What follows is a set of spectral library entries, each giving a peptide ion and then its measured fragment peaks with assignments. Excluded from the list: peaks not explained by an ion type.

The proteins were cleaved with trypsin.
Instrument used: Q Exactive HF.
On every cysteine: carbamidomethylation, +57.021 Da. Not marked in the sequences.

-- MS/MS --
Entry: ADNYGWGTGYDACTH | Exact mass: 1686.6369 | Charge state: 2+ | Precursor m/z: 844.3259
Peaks
136.075 -> I=98 (imm(Y))
156.077 -> I=100 (y(1))
159.077 -> I=16 (a(2))
159.091 -> I=65 (imm(W))
187.071 -> I=51 (b(2))
221.092 -> I=10 (int YG)
230.076 -> I=33 (int DN)
239.113 -> I=30 (y(2)-H2O)
250.119 -> I=41 (int NY-CO)
257.124 -> I=60 (y(2))
278.112 -> I=27 (int NY)
301.114 -> I=75 (b(3))
336.119 -> I=10 (int GYD)
417.154 -> I=61 (y(3))
436.179 -> I=12 (a(4))
464.184 -> I=12 (b(4))
488.188 -> I=53 (y(4))
504.175 -> I=11 (b(5)-NH3)
603.215 -> I=37 (y(5))
690.255 -> I=13 (b(6)-NH3)
823.294 -> I=44 (y(7))
924.351 -> I=12 (y(8))
963.361 -> I=25 (y(9)-H2O)
981.367 -> I=76 (y(9))
1167.462 -> I=10 (y(10))
1224.485 -> I=26 (y(11))
Conf.: 99%

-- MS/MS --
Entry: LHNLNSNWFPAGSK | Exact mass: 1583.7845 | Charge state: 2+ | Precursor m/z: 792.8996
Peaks
110.071 -> I=39 (imm(H))
120.081 -> I=38 (imm(F))
129.102 -> I=26 (y(1)-H2O)
130.086 -> I=11 (y(1)-NH3)
141.102 -> I=8 (int PA-CO)
147.113 -> I=22 (y(1))
159.091 -> I=9 (imm(W))
169.097 -> I=7 (int PA)
200.139 -> I=11 (int NL-CO)
223.154 -> I=23 (a(2))
226.118 -> I=12 (int PAG)
228.134 -> I=14 (int NL)
234.145 -> I=10 (y(2))
251.149 -> I=89 (b(2))
252.108 -> I=11 (int HN)
291.166 -> I=20 (y(3))
313.151 -> I=12 (int PAGS)
362.205 -> I=12 (y(4))
365.193 -> I=34 (b(3))
441.248 -> I=13 (y(5)-H2O)
453.731 -> I=28 (y(8)++)
459.255 -> I=100 (y(5))
478.277 -> I=7 (b(4))
606.324 -> I=23 (y(6))
775.378 -> I=6 (b(7)-H2O)
906.453 -> I=29 (y(8))
993.473 -> I=8 (y(9))
1107.515 -> I=9 (y(10))
1220.606 -> I=7 (y(11))
1334.647 -> I=13 (y(12))
Conf.: 99%